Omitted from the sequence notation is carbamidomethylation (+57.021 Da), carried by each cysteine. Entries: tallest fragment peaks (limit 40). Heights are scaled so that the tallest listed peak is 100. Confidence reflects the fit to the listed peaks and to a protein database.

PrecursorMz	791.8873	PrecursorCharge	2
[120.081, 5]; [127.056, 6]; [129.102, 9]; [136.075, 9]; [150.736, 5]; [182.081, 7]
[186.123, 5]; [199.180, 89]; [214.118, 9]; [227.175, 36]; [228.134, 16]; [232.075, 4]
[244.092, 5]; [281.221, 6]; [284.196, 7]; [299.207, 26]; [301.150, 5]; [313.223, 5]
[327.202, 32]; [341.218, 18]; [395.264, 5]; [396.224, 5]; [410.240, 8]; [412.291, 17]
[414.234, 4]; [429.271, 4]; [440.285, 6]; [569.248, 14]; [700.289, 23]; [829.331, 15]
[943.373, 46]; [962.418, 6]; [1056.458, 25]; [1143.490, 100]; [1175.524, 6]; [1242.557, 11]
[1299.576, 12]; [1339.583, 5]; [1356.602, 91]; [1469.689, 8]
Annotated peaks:
- 136.075: Y immonium
- 182.081: y1
- 199.180: a2
- 214.118: int. GGV
- 227.175: b2
- 228.134: int. LN
- 232.075: int. CA
- 244.092: int. NE
- 284.196: b3
- 301.150: int. GGVS
- 313.223: a4
- 327.202: int. LGGV
- 341.218: b4
- 412.291: a5
- 414.234: int. VSLN
- 440.285: b5
- 569.248: y4
- 700.289: y5
- 829.331: y6
- 943.373: y7
- 1056.458: y8
- 1143.490: y9
- 1242.557: y10
- 1299.576: y11
- 1339.583: y12-17
- 1356.602: y12
- 1469.689: y13
Proposed peptide: ILGGVSLNEMRCAY
Assignment confidence: 99%
Mods: only the fixed ones
Molecular formula: C67H111N19O21S2
Precursor error: -2.7 ppm
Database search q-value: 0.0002
Measured neutral mass: 1581.760 Da
Residues the ladder does not order: R11-A13

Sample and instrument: Species of origin: Homo sapiens. Experimental condition: material: prefrontal cortex, sarkosyl-insoluble filament extract; clinical group: FTLD-TDP type C; extract: sarkosyl-insoluble, chymotrypsin digest; fraction: 2. The proteins had been digested by chymotrypsin. Fragmentation by HCD; spectra measured on Q Exactive Plus.